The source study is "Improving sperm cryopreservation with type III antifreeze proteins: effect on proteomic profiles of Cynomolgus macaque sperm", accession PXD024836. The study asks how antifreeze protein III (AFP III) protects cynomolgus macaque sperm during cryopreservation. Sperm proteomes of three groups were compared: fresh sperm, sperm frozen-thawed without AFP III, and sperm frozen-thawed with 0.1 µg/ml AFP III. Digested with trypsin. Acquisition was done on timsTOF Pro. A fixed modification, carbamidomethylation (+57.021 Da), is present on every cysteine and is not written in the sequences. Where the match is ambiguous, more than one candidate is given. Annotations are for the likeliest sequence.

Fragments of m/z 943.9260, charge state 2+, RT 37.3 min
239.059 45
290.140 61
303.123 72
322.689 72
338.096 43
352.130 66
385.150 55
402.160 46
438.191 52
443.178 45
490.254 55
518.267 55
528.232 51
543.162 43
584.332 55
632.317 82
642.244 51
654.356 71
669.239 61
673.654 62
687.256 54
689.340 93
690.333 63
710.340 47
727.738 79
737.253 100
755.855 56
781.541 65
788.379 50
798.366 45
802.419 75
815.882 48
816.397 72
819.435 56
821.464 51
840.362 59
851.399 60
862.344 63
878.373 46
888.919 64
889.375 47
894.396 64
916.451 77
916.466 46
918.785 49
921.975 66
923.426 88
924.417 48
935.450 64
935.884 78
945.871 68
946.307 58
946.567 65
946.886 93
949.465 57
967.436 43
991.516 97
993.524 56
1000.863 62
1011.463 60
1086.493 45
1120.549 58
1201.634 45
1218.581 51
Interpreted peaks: 632.317 = y5; 689.340 = y6 +G; 802.419 = y7 +L; 916.466 = y8 +N; 402.160 = b5; 687.256 = b8 +SS(-h2o)E; 669.239 = b8-18
Call: DAAGSSS(-h2o)EGNLNLGNLEEK
Match confidence: 0.10
Next best: DAAGSS(-h2o)SEGNLNLGNLEEK, 0.10; DAAGSSSE(-h2o)GNLNLGNLEEK, 0.10; anything else, 0.70
The peaks do not settle the modification site.
Precursor neutral mass: 1885.837 Da